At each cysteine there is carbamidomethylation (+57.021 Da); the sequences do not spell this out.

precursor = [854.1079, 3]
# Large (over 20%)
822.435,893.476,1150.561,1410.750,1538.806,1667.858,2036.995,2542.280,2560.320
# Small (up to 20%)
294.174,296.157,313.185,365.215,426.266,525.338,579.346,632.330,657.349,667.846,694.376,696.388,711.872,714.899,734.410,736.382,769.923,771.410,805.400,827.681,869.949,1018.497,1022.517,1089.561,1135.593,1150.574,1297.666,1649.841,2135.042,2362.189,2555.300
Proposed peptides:
1. VVNIVNGADKESALQEAQDTLAFK, 99%
Modified residues: none
Calculated monoisotopic mass: 2559.3180 Da
Error: -6.3 ppm
Share of listed intensity explained: 74%
Cleavages seen: 13 of 23
Termini: one end was not made by the enzyme
Order not shown by the fragments: N6-S12, T20-L21, A22-K24
Interpreted peaks: 365.215 y3 | 579.346 y5 | 694.376 y6 | 822.435 y7 | 893.476 y8 | 1022.517 y9 | 1150.574 y10 | 632.330 y11²⁺ | 667.846 y12²⁺ | 1018.497 y19²⁺ | 2135.042 y20 | 2362.189 y22 | 313.185 b3 | 426.266 b4 | 525.338 b5 | 1297.666 b13 | 1410.750 b14 | 1538.806 b15 | 769.923 b15²⁺ | 1667.858 b16 | 869.949 b17²⁺ | 805.400 y7-NH3 | 296.157 b3-NH3 | 1649.841 b16-H2O | 1089.561 b21-H2O²⁺ | 2560.320 parent

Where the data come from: Protease for the digest: trypsin.